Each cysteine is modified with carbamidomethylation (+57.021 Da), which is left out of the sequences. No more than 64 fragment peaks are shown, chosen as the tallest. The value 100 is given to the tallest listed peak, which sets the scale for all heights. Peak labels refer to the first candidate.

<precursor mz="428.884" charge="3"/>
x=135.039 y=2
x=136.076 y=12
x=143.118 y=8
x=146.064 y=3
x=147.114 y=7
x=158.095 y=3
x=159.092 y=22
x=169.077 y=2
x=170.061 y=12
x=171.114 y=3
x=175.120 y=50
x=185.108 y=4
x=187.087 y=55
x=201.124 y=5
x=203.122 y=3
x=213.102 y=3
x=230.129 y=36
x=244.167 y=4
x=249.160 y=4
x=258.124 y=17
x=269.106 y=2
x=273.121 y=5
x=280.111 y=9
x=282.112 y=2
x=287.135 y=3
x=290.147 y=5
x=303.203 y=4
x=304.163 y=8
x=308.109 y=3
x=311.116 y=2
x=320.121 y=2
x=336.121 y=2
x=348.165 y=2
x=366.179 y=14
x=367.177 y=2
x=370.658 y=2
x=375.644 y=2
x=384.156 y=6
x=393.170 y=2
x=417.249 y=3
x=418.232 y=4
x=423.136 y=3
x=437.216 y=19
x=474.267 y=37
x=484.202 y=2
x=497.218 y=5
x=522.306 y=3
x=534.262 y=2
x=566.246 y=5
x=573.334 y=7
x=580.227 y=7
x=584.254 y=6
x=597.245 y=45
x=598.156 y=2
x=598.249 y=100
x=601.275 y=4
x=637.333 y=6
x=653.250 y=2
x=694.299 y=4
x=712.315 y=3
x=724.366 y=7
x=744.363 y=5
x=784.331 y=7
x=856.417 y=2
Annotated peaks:
m/z 175.120: y1 +R
m/z 304.163: y2 +E
m/z 417.249: y3 +L
m/z 474.267: y4 +G
m/z 573.334: y5 +V
m/z 366.179: b3 +DIH
m/z 497.218: b4 +M
m/z 584.254: b5 +S
m/z 712.315: b6 +Q
m/z 158.095: y1-NH3
m/z 287.135: y2-NH3
m/z 348.165: b3-H2O
m/z 566.246: b5-H2O
m/z 694.299: b6-H2O
m/z 201.124: a2
m/z 484.202: internal HMSQ
ID: DIHMSQVGLER
Certainty: firm, 99%
Alternative assignments: none

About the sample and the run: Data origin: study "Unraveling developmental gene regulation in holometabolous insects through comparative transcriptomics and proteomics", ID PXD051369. The sample material stems from Bombyx mori. Sample conditions: material: whole animal; time: pupa, day 3 post-pupation; stage: pupa. enzyme=trypsin. Fragmentation was carried out by HCD, with Orbitrap Exploris 480 as the instrument.